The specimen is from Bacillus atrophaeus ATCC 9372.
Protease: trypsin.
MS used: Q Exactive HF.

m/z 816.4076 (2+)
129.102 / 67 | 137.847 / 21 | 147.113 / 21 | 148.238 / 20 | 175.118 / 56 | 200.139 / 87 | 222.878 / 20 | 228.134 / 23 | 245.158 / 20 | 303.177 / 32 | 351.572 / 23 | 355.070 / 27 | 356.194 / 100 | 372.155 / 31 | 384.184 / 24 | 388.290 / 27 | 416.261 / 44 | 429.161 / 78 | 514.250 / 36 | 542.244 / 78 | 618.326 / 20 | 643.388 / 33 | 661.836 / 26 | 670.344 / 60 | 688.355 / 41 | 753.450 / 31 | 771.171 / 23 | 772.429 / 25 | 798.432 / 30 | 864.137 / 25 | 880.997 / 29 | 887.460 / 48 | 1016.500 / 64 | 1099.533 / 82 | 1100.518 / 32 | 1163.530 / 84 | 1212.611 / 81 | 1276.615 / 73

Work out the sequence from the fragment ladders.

The precursor is at m/z 816.4076, its charge is 2+, and its neutral mass is 1630.801 Da.

y series from the C-terminal end, starting value H2O + H+ (19.018):
y1 175.118: +156.100 = R
y2 303.177: +128.059 = Q
y3 416.261: +113.084 = L/I
y5 643.388: +227.127 = a gap (could be A + R, or L/I + N, or Q + V, in either order)
y6 772.429: +129.041 = E
y7 887.460: +115.031 = D
y8 1016.500: +129.040 = E
y9 1163.530: +147.030 = M(+15.99)
y10 1276.615: +113.085 = L/I
What is left from the last y ion to MH+: 355.19 = unidentified residues

b ladder, starting at 1.007 for a proton, read from the N-terminus:
b2 228.134: +227.127 = a gap (could be A + R, or L/I + N, or Q + V, in either order)
b3 356.194: +128.060 = Q

Result: <gap 227.127>QLM(+15.99)EDE<gap 227.127>LQR, incomplete where a mass is shown. Read L as L or I.

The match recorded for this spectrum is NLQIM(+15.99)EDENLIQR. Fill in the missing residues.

Gap 227.127 -> NL (227.127)
Gap 227.127 -> NL (227.127)
Total: 1630.798 Da calculated, 1630.801 Da from the precursor.

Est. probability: 0.99
Peak annotations: 175.12 y1+; 303.18 y2+; 416.26 y3+; 643.39 y5+; 772.43 y6+; 887.46 y7+; 1016.50 y8+; 1163.53 y9+; 1276.62 y10+; 228.13 b2+; 356.19 b3+; 1099.53 y9-CH4SO+; 1212.61 y10-CH4SO+; 200.14 a2+